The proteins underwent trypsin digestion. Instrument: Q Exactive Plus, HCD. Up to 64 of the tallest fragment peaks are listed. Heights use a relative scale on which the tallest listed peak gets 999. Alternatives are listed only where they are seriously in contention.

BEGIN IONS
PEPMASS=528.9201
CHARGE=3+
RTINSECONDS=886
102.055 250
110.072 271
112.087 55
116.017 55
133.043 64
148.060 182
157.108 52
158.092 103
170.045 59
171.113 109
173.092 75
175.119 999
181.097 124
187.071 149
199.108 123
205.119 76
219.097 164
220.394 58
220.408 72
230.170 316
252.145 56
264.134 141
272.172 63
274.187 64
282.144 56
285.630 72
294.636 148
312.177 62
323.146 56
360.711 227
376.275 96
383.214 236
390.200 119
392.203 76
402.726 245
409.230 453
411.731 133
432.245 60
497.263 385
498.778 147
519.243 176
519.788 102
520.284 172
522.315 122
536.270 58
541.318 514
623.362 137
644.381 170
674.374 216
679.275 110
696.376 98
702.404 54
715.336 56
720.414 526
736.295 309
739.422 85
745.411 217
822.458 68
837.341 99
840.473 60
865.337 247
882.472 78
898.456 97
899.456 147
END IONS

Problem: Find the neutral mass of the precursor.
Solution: The value is 1583.738 Da, the product of (m/z − 1.00728) and 3.

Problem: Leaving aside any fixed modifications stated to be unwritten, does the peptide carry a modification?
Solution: Yes. Mods: a TMT 6/10/11-plex tag on the N-terminus, carbamidomethylation on C1 and carbamidomethylation on C3.

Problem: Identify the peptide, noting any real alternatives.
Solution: (tmt)-C(cam)EC(cam)GEPTLPHR (confidence 99%)

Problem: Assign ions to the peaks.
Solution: 175.119 = y1 | 312.177 = y2 | 409.230 = y3 | 205.119 = y3²⁺ | 522.315 = y4 | 623.362 = y5 | 720.414 = y6 | 360.711 = y6²⁺ | 390.200 = b1 | 519.243 = b2 | 679.275 = b3 | 736.295 = b4 | 865.337 = b5 | 157.108 = y1-H2O | 158.092 = y1-NH3 | 392.203 = y3-NH3 | 702.404 = y6-H2O | 837.341 = a5 | 102.055 = imm. E | 110.072 = imm. H | 112.087 = imm. R-NH3 | 133.043 = imm. C(cam) | 230.170 = cleaved tag

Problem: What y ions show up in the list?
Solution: y1, y2, y3, y4, y5 and y6.

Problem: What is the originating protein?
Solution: Large ribosomal subunit protein bL32 (rpmF, A0A6P1ZDM5), residues 30 to 40.

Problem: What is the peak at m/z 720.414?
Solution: For m/z 720.414, the assignment is y6: the last 6 residues (PTLPHR), charge 1+.

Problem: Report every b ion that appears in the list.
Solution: b1, b2, b3, b4 and b5.